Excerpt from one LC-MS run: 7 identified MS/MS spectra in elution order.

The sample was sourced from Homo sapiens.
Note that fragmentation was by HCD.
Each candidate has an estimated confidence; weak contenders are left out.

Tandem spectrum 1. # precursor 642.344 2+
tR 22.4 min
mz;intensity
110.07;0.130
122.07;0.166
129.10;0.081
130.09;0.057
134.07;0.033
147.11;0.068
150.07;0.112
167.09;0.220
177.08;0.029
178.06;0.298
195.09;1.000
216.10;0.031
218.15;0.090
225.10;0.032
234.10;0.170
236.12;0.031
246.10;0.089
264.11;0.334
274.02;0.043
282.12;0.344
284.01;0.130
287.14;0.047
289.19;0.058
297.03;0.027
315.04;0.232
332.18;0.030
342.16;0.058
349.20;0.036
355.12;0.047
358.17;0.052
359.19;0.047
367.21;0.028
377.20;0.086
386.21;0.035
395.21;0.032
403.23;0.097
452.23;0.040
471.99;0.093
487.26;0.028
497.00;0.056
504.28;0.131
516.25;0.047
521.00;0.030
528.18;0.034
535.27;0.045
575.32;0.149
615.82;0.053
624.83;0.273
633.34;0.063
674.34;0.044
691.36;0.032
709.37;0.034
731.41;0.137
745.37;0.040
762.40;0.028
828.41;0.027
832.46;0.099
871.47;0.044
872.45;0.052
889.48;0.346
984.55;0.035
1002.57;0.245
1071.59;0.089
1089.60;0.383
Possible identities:
* GHSLGTGVATNAAK - secure
Formula: C53H90N18O19
Calculated mass: 1282.6630 Da
Backbone bonds with an ion: 11 of 13
Peak assignments:
110.07	H immonium
129.10	y1-H2O
130.09	y1-NH3
147.11	y1
167.09	a2
177.08	b2-H2O
195.09	b2
216.10	int. TN
218.15	y2
225.10	int. HS
264.11	b3-H2O
282.12	b3
287.14	int. ATN
289.19	y3
358.17	int. ATNA
367.21	a4
377.20	b4-H2O
386.21	y4-NH3
395.21	b4
403.23	y4
452.23	b5
487.26	y5-NH3
504.28	y5
535.27	b6-H2O
575.32	y6
633.34	precursor-H2O++
691.36	b8-H2O
709.37	b8
731.41	y8
762.40	b9-H2O
832.46	y9
871.47	y10-H2O
872.45	y10-NH3
889.48	y10
984.55	y11-H2O
1002.57	y11
1071.59	y12-H2O
1089.60	y12

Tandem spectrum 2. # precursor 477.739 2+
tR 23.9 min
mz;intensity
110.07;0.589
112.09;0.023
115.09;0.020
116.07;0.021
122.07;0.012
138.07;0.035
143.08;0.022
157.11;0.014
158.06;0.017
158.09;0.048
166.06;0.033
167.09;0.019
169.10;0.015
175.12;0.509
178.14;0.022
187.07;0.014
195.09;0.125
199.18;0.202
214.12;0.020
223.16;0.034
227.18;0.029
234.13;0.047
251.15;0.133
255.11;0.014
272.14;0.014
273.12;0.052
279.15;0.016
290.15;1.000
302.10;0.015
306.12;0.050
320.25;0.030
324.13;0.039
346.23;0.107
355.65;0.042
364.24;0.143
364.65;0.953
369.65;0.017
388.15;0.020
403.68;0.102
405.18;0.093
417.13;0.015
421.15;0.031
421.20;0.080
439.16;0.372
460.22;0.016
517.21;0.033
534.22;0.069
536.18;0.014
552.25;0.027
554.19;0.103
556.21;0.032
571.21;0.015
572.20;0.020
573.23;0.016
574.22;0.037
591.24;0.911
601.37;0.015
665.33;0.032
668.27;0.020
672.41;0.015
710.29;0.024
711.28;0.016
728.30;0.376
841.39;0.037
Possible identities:
* ILHGEDDR - secure
Formula: C39H63N13O15
Calculated mass: 953.4567 Da
Backbone bonds with an ion: 7 of 7
Peak assignments:
110.07	H immonium
112.09	R-NH3 immonium
157.11	y1-H2O
158.09	y1-NH3
167.09	int. HG-CO
175.12	y1
187.07	int. GE
195.09	int. HG
199.18	a2
223.16	int. LH-CO
227.18	b2
251.15	int. LH
272.14	y2-H2O
273.12	y2-NH3
290.15	y2
302.10	int. GED
306.12	int. HGE-H2O
324.13	int. HGE
346.23	b3-H2O
355.65	y6-H2O++
364.24	b3
364.65	y6++
388.15	y3-NH3
405.18	y3
417.13	int. GEDD
421.20	y7++
439.16	int. HGED
534.22	y4
573.23	y5-H2O
574.22	y5-NH3
591.24	y5
665.33	b6
710.29	y6-H2O
728.30	y6
841.39	y7

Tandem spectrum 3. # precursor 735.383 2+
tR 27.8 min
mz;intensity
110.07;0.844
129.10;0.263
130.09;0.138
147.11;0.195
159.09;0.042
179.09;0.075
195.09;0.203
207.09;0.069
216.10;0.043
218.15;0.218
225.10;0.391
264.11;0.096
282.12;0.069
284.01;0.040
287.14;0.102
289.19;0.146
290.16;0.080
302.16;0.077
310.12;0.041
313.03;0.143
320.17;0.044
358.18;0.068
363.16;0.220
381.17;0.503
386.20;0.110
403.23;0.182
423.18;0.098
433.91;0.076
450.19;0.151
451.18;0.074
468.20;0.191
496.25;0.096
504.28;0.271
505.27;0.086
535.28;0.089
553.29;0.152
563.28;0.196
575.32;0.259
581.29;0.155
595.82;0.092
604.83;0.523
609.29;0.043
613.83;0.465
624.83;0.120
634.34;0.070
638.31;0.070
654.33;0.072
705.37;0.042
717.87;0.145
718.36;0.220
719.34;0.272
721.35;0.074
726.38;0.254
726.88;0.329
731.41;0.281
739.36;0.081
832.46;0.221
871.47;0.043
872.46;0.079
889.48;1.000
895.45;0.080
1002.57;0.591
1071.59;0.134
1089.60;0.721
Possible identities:
* WGHSLGTGVATNAAK - probable
Formula: C64H100N20O20
Calculated mass: 1468.7423 Da
Backbone bonds with an ion: 12 of 14
Peak assignments:
110.07	H immonium
129.10	y1-H2O
130.09	y1-NH3
147.11	y1
159.09	W immonium
195.09	int. GH
207.09	int. HS-H2O
216.10	int. TN
218.15	y2
225.10	int. HS
264.11	int. GHS-H2O
282.12	int. GHS
287.14	int. ATN
289.19	y3
358.18	int. ATNA
363.16	b3-H2O
381.17	b3
386.20	y4-NH3
403.23	y4
450.19	b4-H2O
468.20	b4
504.28	y5
553.29	a5
563.28	b5-H2O
575.32	y6
581.29	b5
604.83	y13-H2O++
613.83	y13++
638.31	b6
721.35	b7-H2O
726.38	precursor-H2O++
726.88	precursor-NH3++
731.41	y8
739.36	b7
832.46	y9
871.47	y10-H2O
872.46	y10-NH3
889.48	y10
895.45	b9
1002.57	y11
1071.59	y12-H2O
1089.60	y12

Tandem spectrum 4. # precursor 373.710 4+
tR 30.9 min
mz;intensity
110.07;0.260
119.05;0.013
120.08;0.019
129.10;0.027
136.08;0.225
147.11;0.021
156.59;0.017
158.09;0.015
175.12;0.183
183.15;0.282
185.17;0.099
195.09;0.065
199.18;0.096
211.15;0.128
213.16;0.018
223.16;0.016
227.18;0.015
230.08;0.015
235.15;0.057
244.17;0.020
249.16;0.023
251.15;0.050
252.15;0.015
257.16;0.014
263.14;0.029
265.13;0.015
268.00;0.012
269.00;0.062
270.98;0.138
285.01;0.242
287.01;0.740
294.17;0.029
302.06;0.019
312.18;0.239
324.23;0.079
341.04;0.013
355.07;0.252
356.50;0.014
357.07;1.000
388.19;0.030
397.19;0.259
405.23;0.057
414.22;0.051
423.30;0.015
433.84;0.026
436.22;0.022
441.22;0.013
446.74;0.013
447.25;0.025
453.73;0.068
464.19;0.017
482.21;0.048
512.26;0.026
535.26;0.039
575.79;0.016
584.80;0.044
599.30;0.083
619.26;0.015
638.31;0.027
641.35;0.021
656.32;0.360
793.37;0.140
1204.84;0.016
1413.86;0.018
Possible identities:
* PIIVYLHGSAEHR - secure
Formula: C68H106N20O18
Calculated mass: 1490.7994 Da
Backbone bonds with an ion: 11 of 12
Peak assignments:
110.07	H immonium
136.08	Y immonium
156.59	y2++
158.09	y1-NH3
175.12	y1
183.15	a2
185.17	int. IV-CO
195.09	int. HG
199.18	int. II-CO
211.15	b2
213.16	int. IV
223.16	int. LH-CO
227.18	int. II
235.15	int. VY-CO
251.15	int. LH
263.14	int. VY
265.13	y7+++
294.17	y2-H2O
312.18	y2
324.23	b3
388.19	y7-H2O++
397.19	y7++
414.22	int. YLH
423.30	b4
441.22	y3
453.73	y8++
512.26	y4
535.26	y9++
575.79	y10-H2O++
584.80	y10++
599.30	y5
638.31	y6-H2O
641.35	y11++
656.32	y6
793.37	y7

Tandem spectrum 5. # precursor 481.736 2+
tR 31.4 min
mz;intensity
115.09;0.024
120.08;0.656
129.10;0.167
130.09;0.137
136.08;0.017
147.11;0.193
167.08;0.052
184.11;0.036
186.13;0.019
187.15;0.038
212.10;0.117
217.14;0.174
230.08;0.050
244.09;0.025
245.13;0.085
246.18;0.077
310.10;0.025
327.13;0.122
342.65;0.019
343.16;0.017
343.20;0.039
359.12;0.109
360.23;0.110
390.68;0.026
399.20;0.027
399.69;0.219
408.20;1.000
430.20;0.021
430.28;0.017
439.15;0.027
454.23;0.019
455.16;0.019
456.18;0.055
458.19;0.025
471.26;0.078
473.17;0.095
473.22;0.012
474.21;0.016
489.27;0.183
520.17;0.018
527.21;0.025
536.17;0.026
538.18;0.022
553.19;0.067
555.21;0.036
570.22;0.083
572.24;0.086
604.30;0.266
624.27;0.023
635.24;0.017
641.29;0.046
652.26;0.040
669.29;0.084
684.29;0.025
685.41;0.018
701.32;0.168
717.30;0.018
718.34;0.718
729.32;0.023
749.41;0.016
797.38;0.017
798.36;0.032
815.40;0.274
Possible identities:
* FPNDENVK - secure
Formula: C42H63N11O15
Calculated mass: 961.4505 Da
Backbone bonds with an ion: 7 of 7
Peak assignments:
120.08	F immonium
129.10	y1-H2O
130.09	y1-NH3
147.11	y1
184.11	int. PN-CO
212.10	int. PN
217.14	a2
230.08	int. ND
244.09	int. EN
245.13	b2
246.18	y2
327.13	int. PND
343.20	y3-NH3
359.12	int. NDE
360.23	y3
399.20	y7-H2O++
399.69	y7-NH3++
408.20	y7++
458.19	int. DENV
471.26	y4-H2O
473.17	int. NDEN
473.22	precursor-NH3++
489.27	y4
570.22	int. PNDEN
604.30	y5
669.29	int. PNDENV
701.32	y6-NH3
717.30	b6
718.34	y6
797.38	y7-H2O
798.36	y7-NH3
815.40	y7

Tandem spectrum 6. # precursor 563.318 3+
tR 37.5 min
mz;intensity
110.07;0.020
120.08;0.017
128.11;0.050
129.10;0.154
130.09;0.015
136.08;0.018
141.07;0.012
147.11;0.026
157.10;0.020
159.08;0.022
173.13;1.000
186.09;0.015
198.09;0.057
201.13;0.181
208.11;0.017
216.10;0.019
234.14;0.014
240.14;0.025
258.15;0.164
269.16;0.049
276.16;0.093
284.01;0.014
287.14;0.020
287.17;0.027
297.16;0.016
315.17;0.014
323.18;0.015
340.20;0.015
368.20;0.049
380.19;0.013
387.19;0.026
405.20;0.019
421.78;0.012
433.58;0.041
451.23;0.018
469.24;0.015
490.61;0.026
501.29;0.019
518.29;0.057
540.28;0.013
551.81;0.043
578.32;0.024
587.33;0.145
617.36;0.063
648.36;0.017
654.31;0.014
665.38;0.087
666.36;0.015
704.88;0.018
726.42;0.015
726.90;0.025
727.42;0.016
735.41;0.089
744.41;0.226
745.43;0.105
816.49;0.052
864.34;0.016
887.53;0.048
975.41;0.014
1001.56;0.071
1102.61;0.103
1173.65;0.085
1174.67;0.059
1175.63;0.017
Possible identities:
* SLGTGVATNAAKVLEEK - secure
Formula: C72H126N20O26
Calculated mass: 1686.9152 Da
Backbone bonds with an ion: 13 of 16
Peak assignments:
129.10	y1-H2O
130.09	y1-NH3
141.07	int. GT-H2O
147.11	y1
157.10	int. GV
159.08	int. GT
173.13	a2
186.09	int. NA
198.09	int. TN-H2O
201.13	b2
216.10	int. TN
240.14	b3-H2O
258.15	b3
276.16	y2
287.14	int. ATN
315.17	int. GTGV
387.19	y3-H2O
405.20	y3
501.29	y9++
518.29	y4
551.81	y10++
578.32	y11-H2O++
587.33	y11++
617.36	y5
665.38	y13++
735.41	y15-H2O++
744.41	y15++
816.49	y7
887.53	y8
1001.56	y9
1102.61	y10
1173.65	y11

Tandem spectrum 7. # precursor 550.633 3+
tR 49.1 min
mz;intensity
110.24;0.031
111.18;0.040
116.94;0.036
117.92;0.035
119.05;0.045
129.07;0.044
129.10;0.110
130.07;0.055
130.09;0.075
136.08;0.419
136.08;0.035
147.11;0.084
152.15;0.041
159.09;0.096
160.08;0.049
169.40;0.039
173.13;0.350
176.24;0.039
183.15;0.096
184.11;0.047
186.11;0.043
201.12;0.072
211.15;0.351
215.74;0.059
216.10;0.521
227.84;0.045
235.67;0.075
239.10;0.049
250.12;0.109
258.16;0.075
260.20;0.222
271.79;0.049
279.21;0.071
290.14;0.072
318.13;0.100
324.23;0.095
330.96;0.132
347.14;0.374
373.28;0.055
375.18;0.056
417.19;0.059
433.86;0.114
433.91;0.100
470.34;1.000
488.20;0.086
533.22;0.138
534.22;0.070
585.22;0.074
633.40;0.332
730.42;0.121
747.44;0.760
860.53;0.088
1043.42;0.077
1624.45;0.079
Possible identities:
* TNMWVASINYPLLK - secure
Formula: C77H120N18O20S
Calculated mass: 1648.8647 Da
Backbone bonds with an ion: 10 of 13
Peak assignments:
129.10	y1-H2O
130.09	y1-NH3
136.08	Y immonium
147.11	y1
159.09	W immonium
173.13	int. SI-CO
183.15	int. PL-CO
201.12	int. SI
211.15	int. PL
216.10	b2
235.67	y4++
260.20	y2
290.14	int. MW-CO
318.13	int. MW
324.23	int. PLL
347.14	b3
373.28	y3
470.34	y4
533.22	b4
633.40	y5
730.42	y6-NH3
747.44	y6
860.53	y7